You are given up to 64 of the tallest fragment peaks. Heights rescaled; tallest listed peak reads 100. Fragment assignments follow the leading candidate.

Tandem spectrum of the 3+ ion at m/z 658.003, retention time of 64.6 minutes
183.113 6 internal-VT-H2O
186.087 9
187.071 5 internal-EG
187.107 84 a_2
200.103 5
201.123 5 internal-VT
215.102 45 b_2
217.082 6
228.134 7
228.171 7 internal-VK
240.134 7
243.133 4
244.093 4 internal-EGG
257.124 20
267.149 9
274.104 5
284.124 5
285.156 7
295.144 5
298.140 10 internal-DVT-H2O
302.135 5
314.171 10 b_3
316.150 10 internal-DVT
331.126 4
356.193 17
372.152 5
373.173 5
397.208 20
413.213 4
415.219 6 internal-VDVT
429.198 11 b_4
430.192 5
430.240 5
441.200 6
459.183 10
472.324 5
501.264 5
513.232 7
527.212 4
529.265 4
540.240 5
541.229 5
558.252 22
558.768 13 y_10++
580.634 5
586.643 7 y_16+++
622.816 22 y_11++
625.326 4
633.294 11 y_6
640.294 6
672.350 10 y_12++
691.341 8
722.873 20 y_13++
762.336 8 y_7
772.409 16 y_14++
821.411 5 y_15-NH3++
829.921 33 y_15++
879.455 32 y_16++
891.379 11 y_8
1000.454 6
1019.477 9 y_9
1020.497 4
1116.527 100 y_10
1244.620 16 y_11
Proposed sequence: DVVDVTVKPKEEGGETNR
Assignment confidence: 0.99
Lower-ranked matches: none close
PTMs: none | Chemical formula: C82H138N24O32 | Monoisotopic mass: 1970.9909 Da | Share of listed intensity explained: 66% | Bond coverage: 11 of 17 | Protein: Trigger factor (tig, Q8KB57) | Location: 209-226 | Species: Chlorobaculum tepidum | Peptide ends: one end was not made by the enzyme | Stretches of unproven order: D1-V2, G13-R18

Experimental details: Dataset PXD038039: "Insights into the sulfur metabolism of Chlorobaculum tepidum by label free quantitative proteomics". The material is from Chlorobaculum tepidum TLS. Sample conditions: material: whole cell lysate; time: 20 hours post incubation. Digestion: trypsin. Precursor fragmentation: HCD.